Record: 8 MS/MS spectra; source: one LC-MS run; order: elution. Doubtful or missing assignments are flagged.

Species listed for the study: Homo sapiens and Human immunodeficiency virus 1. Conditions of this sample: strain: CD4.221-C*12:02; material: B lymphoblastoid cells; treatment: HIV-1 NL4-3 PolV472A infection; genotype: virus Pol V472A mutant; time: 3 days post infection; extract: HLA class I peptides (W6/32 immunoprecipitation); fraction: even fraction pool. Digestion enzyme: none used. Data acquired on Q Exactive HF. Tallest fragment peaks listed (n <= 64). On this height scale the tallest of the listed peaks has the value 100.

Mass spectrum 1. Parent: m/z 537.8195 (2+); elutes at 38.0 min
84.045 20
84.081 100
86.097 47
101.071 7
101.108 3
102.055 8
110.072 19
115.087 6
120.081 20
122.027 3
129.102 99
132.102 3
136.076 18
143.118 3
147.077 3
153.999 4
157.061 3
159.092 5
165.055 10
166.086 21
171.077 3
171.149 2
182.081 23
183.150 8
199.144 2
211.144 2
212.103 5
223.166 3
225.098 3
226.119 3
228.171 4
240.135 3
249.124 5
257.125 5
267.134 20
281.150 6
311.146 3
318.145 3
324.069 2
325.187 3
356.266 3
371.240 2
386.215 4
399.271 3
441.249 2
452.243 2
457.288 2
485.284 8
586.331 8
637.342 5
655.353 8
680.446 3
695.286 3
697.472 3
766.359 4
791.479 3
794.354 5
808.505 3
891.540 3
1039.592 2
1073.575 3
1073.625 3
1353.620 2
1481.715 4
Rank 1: KVKPNLQTF
How sure: 99%
Precursor mass error: +1.0 ppm
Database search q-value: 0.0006
Protein's organism: Homo sapiens
Order not fixed by the main ion series: K1-V2, P4-L6
Fragment matches: 84.045 = immonium Q-NH3; 84.081 = immonium K-NH3; 86.097 = immonium L/I; 101.071 = immonium Q; 101.108 = a1; 120.081 = immonium F; 166.086 = y1; 211.144 = b2-NH3; 228.171 = b2; 249.124 = y2-H2O; 267.134 = y2; 325.187 = internal PNL; 356.266 = b3; 680.446 = b6; 791.479 = b7-NH3; 808.505 = b7; 891.540 = b8-H2O

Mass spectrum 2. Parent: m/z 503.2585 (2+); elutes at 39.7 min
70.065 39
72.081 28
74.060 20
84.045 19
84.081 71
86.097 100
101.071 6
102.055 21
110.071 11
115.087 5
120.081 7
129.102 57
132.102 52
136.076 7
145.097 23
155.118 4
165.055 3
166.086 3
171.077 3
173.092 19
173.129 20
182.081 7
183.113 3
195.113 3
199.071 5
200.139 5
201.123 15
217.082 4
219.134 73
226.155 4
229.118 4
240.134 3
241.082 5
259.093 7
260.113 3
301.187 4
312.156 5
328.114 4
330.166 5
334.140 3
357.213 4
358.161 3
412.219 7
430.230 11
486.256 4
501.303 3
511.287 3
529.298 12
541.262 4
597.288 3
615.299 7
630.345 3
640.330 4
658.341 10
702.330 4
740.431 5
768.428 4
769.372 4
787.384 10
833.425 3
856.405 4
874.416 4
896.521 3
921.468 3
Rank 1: TAKEVEESL
How sure: 99%
Precursor mass error: -0.2 ppm
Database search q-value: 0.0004
Protein's organism: Homo sapiens
Order not fixed by the main ion series: T1-A2
Fragment matches: 72.081 = immonium V; 74.060 = a1; 84.045 = immonium E-H2O; 84.081 = immonium K-NH3; 86.097 = immonium L/I; 102.055 = immonium E; 132.102 = y1; 145.097 = a2; 173.092 = b2; 199.071 = internal ES-H2O; 200.139 = internal AK; 201.123 = y2-H2O; 217.082 = internal ES; 219.134 = y2; 229.118 = internal EV; 241.082 = internal EE-H2O; 259.093 = internal EE; 301.187 = b3; 330.166 = y3-H2O; 357.213 = internal KEV; 358.161 = internal EVE; 412.219 = b4-H2O; 430.230 = b4; 486.256 = internal KEVE; 501.303 = a5; 511.287 = b5-H2O; 529.298 = b5; 630.345 = a6; 640.330 = b6-H2O; 658.341 = b6; 769.372 = b7-H2O; 787.384 = b7; 833.425 = y7; 856.405 = b8-H2O; 874.416 = b8

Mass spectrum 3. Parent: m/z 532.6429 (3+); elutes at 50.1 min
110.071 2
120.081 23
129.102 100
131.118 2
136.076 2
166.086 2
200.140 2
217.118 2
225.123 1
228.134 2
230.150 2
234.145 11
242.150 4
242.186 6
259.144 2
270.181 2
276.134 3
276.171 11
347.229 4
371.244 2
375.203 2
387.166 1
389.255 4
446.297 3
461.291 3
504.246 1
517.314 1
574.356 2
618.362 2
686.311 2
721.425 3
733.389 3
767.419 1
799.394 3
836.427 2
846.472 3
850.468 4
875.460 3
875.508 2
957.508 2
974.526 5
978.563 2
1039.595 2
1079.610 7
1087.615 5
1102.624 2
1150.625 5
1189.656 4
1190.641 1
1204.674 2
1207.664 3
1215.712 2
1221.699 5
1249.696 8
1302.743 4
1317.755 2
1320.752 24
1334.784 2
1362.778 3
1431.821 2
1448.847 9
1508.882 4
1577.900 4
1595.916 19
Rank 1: FKLQTKEFQVLKS
How sure: 99%
Precursor mass error: -0.9 ppm
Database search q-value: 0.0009
Protein's organism: Homo sapiens
Order not fixed by the main ion series: K12-S13
Fragment matches: 120.081 = immonium F; 200.140 = internal QV-CO; 217.118 = y2-NH3; 228.134 = internal QV; 230.150 = internal TK; 234.145 = y2; 242.150 = internal LQ; 242.186 = internal KL; 259.144 = b2-NH3; 276.134 = internal FQ; 276.171 = b2; 347.229 = y3; 371.244 = b3-H2O; 375.203 = internal FQV; 389.255 = b3; 446.297 = y4; 504.246 = internal EFQV; 517.314 = b4; 574.356 = y5; 618.362 = b5; 721.425 = y6; 850.468 = y7; 978.563 = y8; 1079.610 = y9; 1150.625 = b9; 1189.656 = y10-H2O; 1190.641 = y10-NH3; 1207.664 = y10; 1221.699 = a10; 1249.696 = b10; 1302.743 = y11-H2O; 1320.752 = y11; 1334.784 = a11; 1362.778 = b11; 1431.821 = y12-NH3; 1448.847 = y12; 1595.916 = prec

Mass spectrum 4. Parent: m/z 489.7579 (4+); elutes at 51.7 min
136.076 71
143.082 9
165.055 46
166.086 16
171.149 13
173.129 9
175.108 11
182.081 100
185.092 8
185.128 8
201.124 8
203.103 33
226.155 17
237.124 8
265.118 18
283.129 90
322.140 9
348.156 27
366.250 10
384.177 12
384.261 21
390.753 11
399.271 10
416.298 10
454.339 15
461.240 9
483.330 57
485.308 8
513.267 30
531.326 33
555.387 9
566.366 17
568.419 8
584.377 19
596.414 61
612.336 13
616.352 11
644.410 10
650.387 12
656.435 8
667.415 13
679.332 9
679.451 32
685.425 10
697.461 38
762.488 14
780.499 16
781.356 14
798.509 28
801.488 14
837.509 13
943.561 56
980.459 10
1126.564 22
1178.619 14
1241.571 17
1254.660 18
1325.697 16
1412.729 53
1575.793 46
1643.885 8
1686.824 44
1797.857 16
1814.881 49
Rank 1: SAHVFHVSDFNAIDKIR
How sure: 90%
Precursor mass error: +0.6 ppm
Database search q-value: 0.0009
Protein's organism: Homo sapiens
Order not fixed by the main ion series: S1-H6, S8-D9, F10-N11, K15-R17
Fragment matches: 399.271 = y3-NH3; 416.298 = y3; 531.326 = y4; 644.410 = y5; 679.332 = b6; 980.459 = b9; 1178.619 = y10; 1241.571 = b11

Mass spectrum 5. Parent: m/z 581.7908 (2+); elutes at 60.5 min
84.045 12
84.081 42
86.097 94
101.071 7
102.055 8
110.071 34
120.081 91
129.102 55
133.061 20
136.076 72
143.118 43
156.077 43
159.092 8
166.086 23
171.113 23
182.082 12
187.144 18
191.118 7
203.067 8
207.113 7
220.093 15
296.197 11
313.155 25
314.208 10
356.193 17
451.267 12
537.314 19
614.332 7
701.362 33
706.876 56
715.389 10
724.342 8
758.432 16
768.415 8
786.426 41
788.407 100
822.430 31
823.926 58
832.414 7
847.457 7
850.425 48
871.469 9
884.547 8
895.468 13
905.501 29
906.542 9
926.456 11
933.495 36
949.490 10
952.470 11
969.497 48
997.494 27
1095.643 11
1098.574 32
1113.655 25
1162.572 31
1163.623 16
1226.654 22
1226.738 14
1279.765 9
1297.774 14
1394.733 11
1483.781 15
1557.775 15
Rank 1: RAKFM(+15.99)EAFF
How sure: 50%
Alternatives: none of these (confidence 50%)
Fragment matches: 84.045 = immonium E-H2O; 84.081 = immonium K-NH3; 102.055 = immonium E; 120.081 = immonium F; 166.086 = y1; 313.155 = y2; 715.389 = b6-CH4SO; 786.426 = b7-CH4SO; 822.430 = a7; 832.414 = b7-H2O; 850.425 = b7; 933.495 = b8-CH4SO; 969.497 = a8; 997.494 = b8; 1162.572 = prec
Probable co-eluting peptide: VAYWRQAGLSYIRY/3 at m/z 582.64, with 171.113 = b2; 182.082 = y1; 451.267 = y3; 614.332 = y4; 701.362 = y5; 871.469 = y7

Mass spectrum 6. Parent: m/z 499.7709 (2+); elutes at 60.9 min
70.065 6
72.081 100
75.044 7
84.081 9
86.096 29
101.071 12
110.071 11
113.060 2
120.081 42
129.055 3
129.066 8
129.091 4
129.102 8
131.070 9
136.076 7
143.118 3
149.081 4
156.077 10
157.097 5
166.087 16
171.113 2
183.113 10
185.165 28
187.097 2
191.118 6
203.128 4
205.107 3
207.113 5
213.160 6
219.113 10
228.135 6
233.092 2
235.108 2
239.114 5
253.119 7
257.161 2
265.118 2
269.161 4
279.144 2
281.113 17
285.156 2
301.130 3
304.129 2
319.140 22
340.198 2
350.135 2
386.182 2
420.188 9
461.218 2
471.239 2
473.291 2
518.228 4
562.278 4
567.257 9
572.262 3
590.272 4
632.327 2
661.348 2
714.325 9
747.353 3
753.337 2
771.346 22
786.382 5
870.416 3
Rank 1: VISDIMALH
How sure: 99%
Precursor mass error: +0.6 ppm
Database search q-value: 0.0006
Protein's organism: Homo sapiens
Order not fixed by the main ion series: V1-I2, S3-I5
Fragment matches: 72.081 = immonium V; 86.096 = immonium L/I; 110.071 = immonium H; 156.077 = y1; 185.165 = a2; 213.160 = b2; 269.161 = y2; 340.198 = y3; 471.239 = y4; 786.382 = y7
Probable co-eluting peptide: GAVGFFTHY/2 at m/z 499.74, with 129.066 = b2; 228.135 = b3; 285.156 = b4; 319.140 = y2; 420.188 = y3; 567.257 = y4; 714.325 = y5; 771.346 = y6; 870.416 = y7

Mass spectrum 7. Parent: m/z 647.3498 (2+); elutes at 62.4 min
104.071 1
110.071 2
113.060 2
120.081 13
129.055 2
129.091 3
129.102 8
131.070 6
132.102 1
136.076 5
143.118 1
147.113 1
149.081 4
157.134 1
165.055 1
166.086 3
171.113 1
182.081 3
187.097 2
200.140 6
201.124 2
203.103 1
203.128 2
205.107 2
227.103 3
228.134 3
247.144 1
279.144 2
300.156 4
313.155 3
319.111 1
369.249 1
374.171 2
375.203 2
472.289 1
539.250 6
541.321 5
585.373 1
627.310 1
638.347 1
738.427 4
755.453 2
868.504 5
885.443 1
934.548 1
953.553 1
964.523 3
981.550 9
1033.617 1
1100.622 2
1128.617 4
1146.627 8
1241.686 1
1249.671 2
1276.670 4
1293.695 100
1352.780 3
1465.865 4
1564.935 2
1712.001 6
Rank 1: RIRDTLPEFF
How sure: 90%
Precursor mass error: -2.1 ppm
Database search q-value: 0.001
Protein's organism: Homo sapiens
Order not fixed by the main ion series: R1-D4, T5-L6, P7-E8
Fragment matches: 120.081 = immonium F; 166.086 = y1; 313.155 = y2; 539.250 = y4; 541.321 = b4; 638.347 = prec-H2O++; 738.427 = b6-NH3; 755.453 = b6; 953.553 = a8; 964.523 = b8-NH3; 981.550 = b8; 1100.622 = a9; 1128.617 = b9; 1293.695 = prec

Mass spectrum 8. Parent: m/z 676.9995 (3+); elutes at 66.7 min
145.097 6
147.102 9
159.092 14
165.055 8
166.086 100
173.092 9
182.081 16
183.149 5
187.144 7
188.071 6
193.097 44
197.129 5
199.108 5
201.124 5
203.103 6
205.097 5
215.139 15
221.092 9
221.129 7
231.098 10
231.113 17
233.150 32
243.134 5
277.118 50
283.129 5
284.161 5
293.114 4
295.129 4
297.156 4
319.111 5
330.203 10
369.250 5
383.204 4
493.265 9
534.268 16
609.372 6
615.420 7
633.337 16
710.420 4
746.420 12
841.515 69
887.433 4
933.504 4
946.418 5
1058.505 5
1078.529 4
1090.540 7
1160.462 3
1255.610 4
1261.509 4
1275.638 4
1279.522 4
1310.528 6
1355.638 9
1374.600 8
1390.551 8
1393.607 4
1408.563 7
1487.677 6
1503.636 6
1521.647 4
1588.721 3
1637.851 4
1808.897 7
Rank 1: GYGDLNGKEYWLVKNSW
How sure: 90%
Precursor mass error: +1.3 ppm
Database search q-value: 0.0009
Protein's organism: Homo sapiens
Order not fixed by the main ion series: G1-Y2, G3-W11, K14-S16
Fragment matches: 159.092 = immonium W; 193.097 = a2; 205.097 = y1; 221.092 = b2; 534.268 = y4; 633.337 = y5; 746.420 = y6; 1078.529 = y8-NH3; 1808.897 = y15